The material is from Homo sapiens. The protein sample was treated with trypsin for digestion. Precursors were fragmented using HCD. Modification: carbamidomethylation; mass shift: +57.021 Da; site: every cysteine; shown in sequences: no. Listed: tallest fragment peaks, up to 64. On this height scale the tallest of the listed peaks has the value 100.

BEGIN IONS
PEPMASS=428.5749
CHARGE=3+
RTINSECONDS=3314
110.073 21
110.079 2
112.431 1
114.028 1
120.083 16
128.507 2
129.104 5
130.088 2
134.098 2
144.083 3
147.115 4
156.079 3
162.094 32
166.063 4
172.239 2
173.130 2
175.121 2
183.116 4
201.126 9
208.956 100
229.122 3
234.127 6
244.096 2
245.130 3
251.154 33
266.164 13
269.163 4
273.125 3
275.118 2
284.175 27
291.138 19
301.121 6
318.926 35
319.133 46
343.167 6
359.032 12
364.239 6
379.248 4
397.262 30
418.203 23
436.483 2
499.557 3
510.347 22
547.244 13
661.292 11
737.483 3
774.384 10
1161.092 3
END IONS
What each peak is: 147.115 y1; 284.175 y2; 397.262 y3; 510.347 y4; 737.483 y6; 319.133 b2; 418.203 b3; 547.244 b4; 661.292 b5; 774.384 b6; 129.104 y1-H2O; 130.088 y1-NH3; 266.164 y2-H2O; 379.248 y3-H2O; 301.121 b2-H2O; 162.094 a1; 291.138 a2; 201.126 internal-EV-CO; 229.122 internal-EV; 244.096 internal-EN; 251.154 internal-LH; 343.167 internal-VEN; 364.239 internal-ILH; 110.073 immonium H; 120.083 immonium F
Candidates, best first:
* (ac)-FEVENLILHK, 0.99
Modifications: acetylation on the N-terminus
Chemical formula: C60H94N14O17
Theoretical neutral mass: 1282.6921 Da
Precursor error: +8.3 ppm
Share of listed intensity explained: 65%
Cleavages seen: 8 of 9
Protein: Urokinase-type plasminogen activator (PLAU, P00749)
Residues: 254-263
Protein's organism: Homo sapiens
Measured neutral mass: 1282.703 Da